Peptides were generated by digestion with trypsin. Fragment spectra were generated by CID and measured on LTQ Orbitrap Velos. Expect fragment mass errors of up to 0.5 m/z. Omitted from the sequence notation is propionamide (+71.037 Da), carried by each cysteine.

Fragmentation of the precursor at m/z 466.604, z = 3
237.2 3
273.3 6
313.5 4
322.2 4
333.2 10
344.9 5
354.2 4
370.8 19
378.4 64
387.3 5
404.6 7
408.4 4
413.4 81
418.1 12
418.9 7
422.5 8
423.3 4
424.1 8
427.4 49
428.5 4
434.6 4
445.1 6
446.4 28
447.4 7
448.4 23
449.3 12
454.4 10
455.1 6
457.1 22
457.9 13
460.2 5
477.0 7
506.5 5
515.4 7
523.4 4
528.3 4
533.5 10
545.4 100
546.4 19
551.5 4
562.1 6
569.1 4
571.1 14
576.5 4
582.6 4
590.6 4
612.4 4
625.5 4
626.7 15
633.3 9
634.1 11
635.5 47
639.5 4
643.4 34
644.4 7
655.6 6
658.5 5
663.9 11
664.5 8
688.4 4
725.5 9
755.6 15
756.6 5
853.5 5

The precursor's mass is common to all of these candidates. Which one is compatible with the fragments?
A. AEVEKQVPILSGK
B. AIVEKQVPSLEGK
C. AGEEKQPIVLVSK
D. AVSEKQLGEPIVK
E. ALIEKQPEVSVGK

C (AGEEKQPIVLVSK). Matched b and y ion counts: 3 for A, 7 for B, 22 for C, 12 for D and 5 for E.

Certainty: high, 99%
Ion assignments: 333.2 is y3 | 446.4 is y4 | 545.4 is y5 | 658.5 is y6 | 755.6 is y7 | 378.4 is y7^2 | 506.5 is y9^2 | 571.1 is y10^2 | 635.5 is y11^2 | 663.9 is y12^2 | 387.3 is b4 | 515.4 is b5 | 643.4 is b6 | 322.2 is b6^2 | 370.8 is b7^2 | 853.5 is b8 | 427.4 is b8^2 | 477.0 is b9^2 | 533.5 is b10^2 | 626.7 is b12^2 or y11-H2O^2 | 447.4 is y4+i | 546.4 is y5+i | 644.4 is b6+i | 756.6 is y7+i